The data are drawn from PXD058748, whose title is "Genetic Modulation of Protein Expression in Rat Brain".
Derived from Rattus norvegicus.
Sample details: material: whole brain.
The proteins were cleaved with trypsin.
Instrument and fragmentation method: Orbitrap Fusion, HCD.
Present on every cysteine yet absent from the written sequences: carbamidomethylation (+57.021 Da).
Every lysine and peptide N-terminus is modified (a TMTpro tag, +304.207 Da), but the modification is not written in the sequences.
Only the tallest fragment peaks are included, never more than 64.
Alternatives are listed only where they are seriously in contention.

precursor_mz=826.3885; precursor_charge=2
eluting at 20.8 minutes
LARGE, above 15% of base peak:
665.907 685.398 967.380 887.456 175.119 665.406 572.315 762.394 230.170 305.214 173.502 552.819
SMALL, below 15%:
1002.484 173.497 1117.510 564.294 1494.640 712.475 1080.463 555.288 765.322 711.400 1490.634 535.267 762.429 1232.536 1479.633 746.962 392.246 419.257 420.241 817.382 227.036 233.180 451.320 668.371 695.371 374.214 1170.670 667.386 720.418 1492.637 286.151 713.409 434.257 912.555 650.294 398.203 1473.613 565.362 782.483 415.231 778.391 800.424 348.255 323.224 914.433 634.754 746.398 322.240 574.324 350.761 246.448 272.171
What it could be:
1. DDDDSDIPTAQR, confident
Mods: only the fixed ones
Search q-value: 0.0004
Source protein: C-Jun-amino-terminal kinase-interacting protein 4 (Spag9, A0A0G2K6E8)
Residues: 493-504
Measured neutral mass: 1650.762 Da
Order taken from the database: P8-T9, A10-Q11
Ion assignments: 175.119 (y1), 286.151 (y2-NH3), 305.214 (whole tag), 374.214 (y3), 392.246 (a1), 398.203 (internal PTAQ), 420.241 (b1), 535.267 (b2), 555.288 (y5-NH3), 572.315 (y5), 650.294 (b3), 667.386 (y6-H2O), 668.371 (y6-NH3), 685.398 (y6), 765.322 (b4), 800.424 (y7), 817.382 (precursor-H2O++), 887.456 (y8), 967.380 (b6), 1002.484 (y9), 1080.463 (b7), 1117.510 (y10), 1232.536 (y11)